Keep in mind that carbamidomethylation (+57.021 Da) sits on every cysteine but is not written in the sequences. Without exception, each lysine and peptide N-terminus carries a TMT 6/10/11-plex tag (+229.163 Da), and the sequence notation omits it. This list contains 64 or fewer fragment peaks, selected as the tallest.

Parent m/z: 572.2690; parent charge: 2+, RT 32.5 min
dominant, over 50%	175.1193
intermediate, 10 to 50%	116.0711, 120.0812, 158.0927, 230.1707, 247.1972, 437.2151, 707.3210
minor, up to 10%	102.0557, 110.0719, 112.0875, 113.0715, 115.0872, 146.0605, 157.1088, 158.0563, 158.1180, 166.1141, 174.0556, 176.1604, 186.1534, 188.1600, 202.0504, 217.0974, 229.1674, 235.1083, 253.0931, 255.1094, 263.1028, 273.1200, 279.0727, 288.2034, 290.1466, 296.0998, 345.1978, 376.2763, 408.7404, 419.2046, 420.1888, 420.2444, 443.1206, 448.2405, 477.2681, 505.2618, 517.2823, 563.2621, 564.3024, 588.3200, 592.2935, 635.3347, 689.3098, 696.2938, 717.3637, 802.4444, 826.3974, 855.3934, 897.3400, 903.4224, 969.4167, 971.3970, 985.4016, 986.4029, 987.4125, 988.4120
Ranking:
#1 W[+31.9898]GSDFDR | 90%
Formula: C47[13C]4H71N12[15N]O17
Calculated mass: 1142.5195 Da
Intensity explained: 68%
Bond coverage: 6 of 6
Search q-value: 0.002
From protein: Unconventional myosin-XVIIIa (Myo18a, A0A4Y5WWJ7)
Explained peaks: 112.0875 imm. R-NH3 | 120.0812 imm. F | 157.1088 y1-H2O | 158.0927 y1-NH3 | 175.1193 y1 | 230.1707 intact tag | 235.1083 int. DF-CO | 263.1028 int. DF | 273.1200 y2-NH3 | 290.1466 y2 | 419.2046 y3-H2O | 420.1888 y3-NH3 | 420.2444 a1 | 437.2151 y3 | 448.2405 b1 | 477.2681 a2 | 505.2618 b2 | 563.2621 precursor-H2O²⁺ | 564.3024 a3 | 592.2935 b3 | 689.3098 b4-H2O | 696.2938 y6 | 707.3210 b4 | 969.4167 b6

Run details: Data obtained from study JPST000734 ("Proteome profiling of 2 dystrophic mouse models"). Origin (species): Mus musculus. Recorded for this sample: strain: C57BL/6 background; material: tibialis anterior muscle; health: mixed: healthy and Duchenne muscular dystrophy models; time: 80 weeks of age; multiplexed genotypes: wild type, mdx, mdx52 (3 mice each); fraction: IEF fraction 27. Enzyme used for proteolysis: trypsin. Mass spectrometer: Q Exactive. Fragmentation method: HCD.